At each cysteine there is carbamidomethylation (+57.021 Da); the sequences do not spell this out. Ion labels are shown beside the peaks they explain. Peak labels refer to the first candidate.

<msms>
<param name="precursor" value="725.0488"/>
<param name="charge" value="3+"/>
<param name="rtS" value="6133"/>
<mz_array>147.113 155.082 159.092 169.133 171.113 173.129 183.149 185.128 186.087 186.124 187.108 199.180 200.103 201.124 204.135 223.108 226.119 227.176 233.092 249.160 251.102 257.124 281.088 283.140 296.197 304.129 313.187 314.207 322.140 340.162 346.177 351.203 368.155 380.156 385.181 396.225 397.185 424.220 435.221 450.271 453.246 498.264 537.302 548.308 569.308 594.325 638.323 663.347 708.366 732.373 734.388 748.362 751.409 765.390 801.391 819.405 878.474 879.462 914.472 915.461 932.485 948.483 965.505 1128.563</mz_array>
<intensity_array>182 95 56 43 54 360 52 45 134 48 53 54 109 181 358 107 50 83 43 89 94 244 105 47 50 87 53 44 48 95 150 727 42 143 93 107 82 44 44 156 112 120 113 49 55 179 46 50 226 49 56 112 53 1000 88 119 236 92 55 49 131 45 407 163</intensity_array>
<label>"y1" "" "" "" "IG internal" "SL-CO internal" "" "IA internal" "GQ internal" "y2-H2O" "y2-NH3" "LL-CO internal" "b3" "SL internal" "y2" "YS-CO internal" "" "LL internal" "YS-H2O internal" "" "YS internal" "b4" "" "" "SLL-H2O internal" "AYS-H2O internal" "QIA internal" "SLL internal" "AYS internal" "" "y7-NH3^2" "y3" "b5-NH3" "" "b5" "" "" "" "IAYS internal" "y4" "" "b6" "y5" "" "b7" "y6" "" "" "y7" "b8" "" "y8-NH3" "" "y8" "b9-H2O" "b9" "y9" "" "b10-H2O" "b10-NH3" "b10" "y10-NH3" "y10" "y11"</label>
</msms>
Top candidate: GAAGQIAYSLLYSIGNGSVFGK
Confidence: 99%
Other contenders: none
Molecular formula: C99H153N25O30
Theoretical neutral mass: 2172.1215 Da
Intensity explained: 82%
Observed mass: 2172.125 Da
Cleavage: one end was not made by the enzyme
Order not shown by the fragments: G1-A3

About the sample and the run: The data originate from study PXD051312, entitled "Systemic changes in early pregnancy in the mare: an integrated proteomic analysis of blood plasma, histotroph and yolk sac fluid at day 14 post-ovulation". Source organism: Equus caballus. Digestion protease: trypsin. Fragmentation: HCD.